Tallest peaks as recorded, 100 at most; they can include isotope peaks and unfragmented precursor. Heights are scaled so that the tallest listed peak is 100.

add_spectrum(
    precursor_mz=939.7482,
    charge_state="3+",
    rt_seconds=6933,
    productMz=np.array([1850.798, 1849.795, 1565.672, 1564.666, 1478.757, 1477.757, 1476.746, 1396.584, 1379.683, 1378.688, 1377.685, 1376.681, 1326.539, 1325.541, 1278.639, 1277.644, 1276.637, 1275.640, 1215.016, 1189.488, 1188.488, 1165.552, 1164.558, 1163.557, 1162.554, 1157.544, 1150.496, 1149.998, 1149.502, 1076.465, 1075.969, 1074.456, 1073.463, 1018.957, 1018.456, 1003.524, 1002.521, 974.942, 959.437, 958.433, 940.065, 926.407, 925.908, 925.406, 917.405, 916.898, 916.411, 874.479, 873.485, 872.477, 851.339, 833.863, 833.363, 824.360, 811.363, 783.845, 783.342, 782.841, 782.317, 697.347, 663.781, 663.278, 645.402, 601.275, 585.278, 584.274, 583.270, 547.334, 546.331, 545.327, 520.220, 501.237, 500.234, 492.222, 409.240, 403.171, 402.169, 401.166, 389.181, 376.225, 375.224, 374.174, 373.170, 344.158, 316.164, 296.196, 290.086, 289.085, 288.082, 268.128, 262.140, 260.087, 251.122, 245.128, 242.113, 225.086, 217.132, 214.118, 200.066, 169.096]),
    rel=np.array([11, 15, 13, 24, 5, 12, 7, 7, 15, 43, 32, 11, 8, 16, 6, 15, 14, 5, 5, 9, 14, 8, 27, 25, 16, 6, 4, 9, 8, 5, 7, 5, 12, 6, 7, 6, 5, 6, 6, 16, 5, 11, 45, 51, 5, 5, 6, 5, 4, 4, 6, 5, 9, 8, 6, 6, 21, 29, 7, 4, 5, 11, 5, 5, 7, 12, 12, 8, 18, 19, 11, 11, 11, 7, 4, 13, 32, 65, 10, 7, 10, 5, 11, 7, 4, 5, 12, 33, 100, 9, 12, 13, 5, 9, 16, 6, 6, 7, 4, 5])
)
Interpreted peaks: [(811.363, "y7"), (958.433, "y8 +F"), (1073.463, "y9 +D"), (1188.488, "y10 +D"), (1325.541, "y11 +H"), (663.278, "y11²⁺"), (1396.584, "y12 +A"), (1564.666, "y14 +PA"), (782.841, "y14²⁺"), (833.363, "y15²⁺ +T"), (1849.795, "y17 +PS"), (925.406, "y17²⁺"), (974.942, "y18²⁺ +V"), (1018.456, "y19²⁺ +S"), (1075.969, "y20²⁺ +D"), (1149.502, "y21²⁺ +F"), (1215.016, "y22²⁺ +M"), (242.113, "b2 +[Carbamidomethyl]-SP"), (389.181, "b3 +F"), (520.220, "b4 +M"), (782.317, "b6 +FD"), (824.360, "y15-H2O²⁺"), (916.898, "y17-NH3²⁺"), (851.339, "b7-H2O"), (214.118, "a2"), (492.222, "PAAHD internal"), (663.781, "y11²⁺ isotope"), (783.342, "y14²⁺ isotope"), (783.845, "y14²⁺ 2nd isotope"), (833.863, "y15²⁺ isotope"), (917.405, "y17-NH3²⁺ isotope"), (925.908, "y17²⁺ isotope"), (926.407, "y17²⁺ 2nd isotope"), (959.437, "y8 isotope"), (1018.957, "y19²⁺ isotope"), (1076.465, "y20²⁺ isotope"), (1149.998, "y21²⁺ isotope"), (1150.496, "y21²⁺ 2nd isotope"), (1189.488, "y10 isotope"), (1326.539, "y11 isotope"), (1565.672, "y14 isotope"), (1850.798, "y17 isotope")]
Rank 1: [Carbamidomethyl]-SPFMFDSVPSTPAAHDDFSNNSFSR, probability 80%
Precursor neutral mass: 2816.223 Da

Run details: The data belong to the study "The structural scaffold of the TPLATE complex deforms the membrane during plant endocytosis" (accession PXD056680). The sample was obtained from Arabidopsis thaliana. Proteins were proteolysed with trypsin.